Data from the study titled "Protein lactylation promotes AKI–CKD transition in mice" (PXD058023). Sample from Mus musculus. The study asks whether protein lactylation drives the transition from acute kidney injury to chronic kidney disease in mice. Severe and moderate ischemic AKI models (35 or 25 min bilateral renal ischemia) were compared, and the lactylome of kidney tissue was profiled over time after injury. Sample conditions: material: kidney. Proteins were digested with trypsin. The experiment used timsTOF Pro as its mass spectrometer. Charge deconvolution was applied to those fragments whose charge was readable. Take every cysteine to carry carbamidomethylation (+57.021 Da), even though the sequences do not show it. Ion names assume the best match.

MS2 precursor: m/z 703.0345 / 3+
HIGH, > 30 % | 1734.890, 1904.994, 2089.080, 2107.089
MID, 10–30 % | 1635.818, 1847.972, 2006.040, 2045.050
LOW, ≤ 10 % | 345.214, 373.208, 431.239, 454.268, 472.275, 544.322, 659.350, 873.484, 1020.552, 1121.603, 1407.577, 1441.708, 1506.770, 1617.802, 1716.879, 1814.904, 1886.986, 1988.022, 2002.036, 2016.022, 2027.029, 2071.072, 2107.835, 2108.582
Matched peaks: a4+ (345.214), b4+ (373.208), y3+ (431.239), b5-H2O+ (454.268), b5+ (472.275), y4+ (544.322), y5+ (659.350), y6+ (873.484), y7+ (1020.552), y8+ (1121.603), y11+ (1506.770), y12-H2O+ (1617.802), y12+ (1635.818), y13-H2O+ (1716.879), y13+ (1734.890), y14+ (1847.972), y15-H2O+ (1886.986), y15+ (1904.994), y16-H2O+ (1988.022), y16+ (2006.040), p+ (2107.089)
Proposed peptide: TTGIVETHFTFK[+86.0368]DLHFK
Reliability: 0.90
Next best: n/a
Modified residues: hydroxyisobutyrylation on K12 | Mass error: +1.5 ppm | Share of listed intensity explained: 85% | Residues whose order the peaks leave open: T7-F9, H15-K17